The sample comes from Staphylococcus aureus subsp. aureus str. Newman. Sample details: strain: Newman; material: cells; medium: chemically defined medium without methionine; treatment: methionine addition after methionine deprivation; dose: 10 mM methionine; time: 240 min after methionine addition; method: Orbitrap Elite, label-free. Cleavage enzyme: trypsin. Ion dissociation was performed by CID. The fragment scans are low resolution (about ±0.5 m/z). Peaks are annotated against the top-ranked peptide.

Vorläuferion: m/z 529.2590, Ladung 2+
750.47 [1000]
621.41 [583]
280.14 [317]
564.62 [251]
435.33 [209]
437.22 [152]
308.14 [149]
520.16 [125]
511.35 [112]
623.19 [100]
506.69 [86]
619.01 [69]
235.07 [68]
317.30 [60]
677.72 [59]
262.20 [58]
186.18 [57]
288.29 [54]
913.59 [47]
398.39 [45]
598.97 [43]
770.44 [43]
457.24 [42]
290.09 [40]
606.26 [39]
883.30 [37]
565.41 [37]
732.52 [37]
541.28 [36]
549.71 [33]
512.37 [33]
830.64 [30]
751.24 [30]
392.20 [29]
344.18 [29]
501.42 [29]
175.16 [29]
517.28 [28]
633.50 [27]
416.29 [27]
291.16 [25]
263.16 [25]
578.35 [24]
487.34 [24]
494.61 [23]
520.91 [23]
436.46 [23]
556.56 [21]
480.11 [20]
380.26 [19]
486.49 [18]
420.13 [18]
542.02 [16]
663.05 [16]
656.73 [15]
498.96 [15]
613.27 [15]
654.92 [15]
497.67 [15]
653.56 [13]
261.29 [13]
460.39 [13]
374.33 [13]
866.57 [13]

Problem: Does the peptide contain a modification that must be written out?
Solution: Yes, as follows: carbamidomethylation on the N-terminus.

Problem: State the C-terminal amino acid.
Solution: Arginine, i.e. R.

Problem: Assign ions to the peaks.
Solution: y(1) +R = 175.16, y(2) +L = 288.29, y(3) +F = 435.33, y(4) +W = 621.41, y(5) +E = 750.47, y(6) +Y = 913.59, y(6)++ = 457.24, b(2) +(cam)-SY = 308.14, b(3) +E = 437.22, b(4) +W = 623.19, b(5) +F = 770.44, y(5)-H2O = 732.52, b(2)-H2O = 290.09, a(2) = 280.14, prec-H2O++ = 520.16, y(3) isotope = 436.46

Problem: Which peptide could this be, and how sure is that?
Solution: (cam)-SYEWFLR (85%); something else (15%)

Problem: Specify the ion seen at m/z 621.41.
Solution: The identity of the m/z 621.41 peak is y(4): the last 4 residues (WFLR), charge 1+.

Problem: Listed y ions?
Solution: y1, y2, y3, y4, y5 and y6.

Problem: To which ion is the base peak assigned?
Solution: That's y(5) at m/z 750.47, in other words the last 5 residues (EWFLR), charge 1+.